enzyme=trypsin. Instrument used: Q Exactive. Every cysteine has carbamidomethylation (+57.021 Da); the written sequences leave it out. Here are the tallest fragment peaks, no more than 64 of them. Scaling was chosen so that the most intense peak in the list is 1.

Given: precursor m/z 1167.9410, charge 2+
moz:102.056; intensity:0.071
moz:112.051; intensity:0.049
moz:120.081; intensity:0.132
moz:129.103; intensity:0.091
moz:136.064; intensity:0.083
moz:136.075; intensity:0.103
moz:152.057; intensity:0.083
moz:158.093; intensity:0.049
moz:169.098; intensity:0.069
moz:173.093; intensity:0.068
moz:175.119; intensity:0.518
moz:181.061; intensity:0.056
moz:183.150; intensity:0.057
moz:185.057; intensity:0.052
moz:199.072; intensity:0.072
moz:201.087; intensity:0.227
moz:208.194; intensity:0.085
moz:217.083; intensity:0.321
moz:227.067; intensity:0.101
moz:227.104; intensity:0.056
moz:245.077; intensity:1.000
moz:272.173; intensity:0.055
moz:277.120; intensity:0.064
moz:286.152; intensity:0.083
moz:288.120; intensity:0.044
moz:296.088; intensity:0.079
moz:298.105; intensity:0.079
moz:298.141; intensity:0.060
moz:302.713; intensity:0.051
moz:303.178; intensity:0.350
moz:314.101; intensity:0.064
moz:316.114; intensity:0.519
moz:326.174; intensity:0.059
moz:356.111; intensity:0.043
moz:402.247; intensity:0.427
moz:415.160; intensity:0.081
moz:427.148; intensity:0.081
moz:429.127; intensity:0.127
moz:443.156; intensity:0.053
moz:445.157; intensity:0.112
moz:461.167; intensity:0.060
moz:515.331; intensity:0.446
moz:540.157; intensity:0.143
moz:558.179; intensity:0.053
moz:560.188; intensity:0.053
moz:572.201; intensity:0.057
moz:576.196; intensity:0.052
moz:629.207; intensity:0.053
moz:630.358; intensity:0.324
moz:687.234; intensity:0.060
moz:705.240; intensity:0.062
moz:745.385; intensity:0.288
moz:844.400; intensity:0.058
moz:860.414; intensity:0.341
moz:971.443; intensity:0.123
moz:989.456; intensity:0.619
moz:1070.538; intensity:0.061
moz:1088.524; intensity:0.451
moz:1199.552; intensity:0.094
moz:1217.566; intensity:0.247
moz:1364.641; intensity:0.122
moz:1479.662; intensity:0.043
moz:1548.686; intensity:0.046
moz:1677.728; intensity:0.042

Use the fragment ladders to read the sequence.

The precursor m/z of 1167.9410 at charge 2+ translates to a neutral mass of 2333.867 Da.

y ions read from the C-terminal end; the starting point is water plus a proton (19.018):
y1 175.119: +156.101 = R
y2 303.178: +128.059 = Q
y3 402.247: +99.069 = V
y4 515.331: +113.084 = L/I
y5 630.358: +115.027 = D
y6 745.385: +115.027 = D
y7 860.414: +115.029 = D
y8 989.456: +129.042 = E
y9 1088.524: +99.068 = V
y10 1217.566: +129.042 = E
y11 1364.641: +147.075 = F
y12 1479.662: +115.021 = D
From: last y ion; to: whole peptide (MH+); difference: 855.21 = residues left unassigned

b-ion series, N-terminus onward, starting at 1.007 (a proton):
b2 245.077: +244.070 = a gap that may be D + E, or M(+15.99) + P (this step gives no order)
b3 316.114: +71.037 = A
b4 445.157: +129.043 = E
b5 560.188: +115.031 = D

Between the cleavages of b 560.188 and y 1479.662, by the precursor mass: 296.03 = residues left unassigned

Combined: (244.070 Da)AED(296.03 Da)DFEVEDDDLVQR. These steps give only the mass of each gap. I and L are not distinguished.

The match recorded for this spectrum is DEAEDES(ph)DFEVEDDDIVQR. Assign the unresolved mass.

244.070 Da is DE, whose residues add up to 244.070.
296.03 Da is ES(ph), whose residues add up to 296.041.
Calculated mass 2333.870 Da; observed 2333.867 Da.

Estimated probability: 0.99
Peak annotations: 245.077 [b(2)] | 989.456 [y(8)] | 316.114 [b(3)] | 175.119 [y(1)] | 1088.524 [y(9)] | 515.331 [y(4)] | 402.247 [y(3)] | 303.178 [y(2)] | 860.414 [y(7)] | 630.358 [y(5)] | 217.083 [a(2)] | 745.385 [y(6)] | 1217.566 [y(10)] | 201.087 [EA internal] | 120.081 [Imm-F] | 971.443 [y(8)-H2O] | 1364.641 [y(11)] | 445.157 [b(4)] | 227.067 [b(2)-H2O] | 1199.552 [y(10)-H2O] | 286.152 [y(2)-NH3] | 427.148 [b(4)-H2O] | 298.105 [b(3)-H2O] | 102.056 [Imm-E] | 173.093 [EA-CO internal] | 277.120 [FE internal] | 560.188 [b(5)] | 158.093 [y(1)-NH3] | 1548.686 [y(13)-H3PO4] | 288.120 [a(3)] | 1479.662 [y(12)] | 1677.728 [y(14)-H3PO4]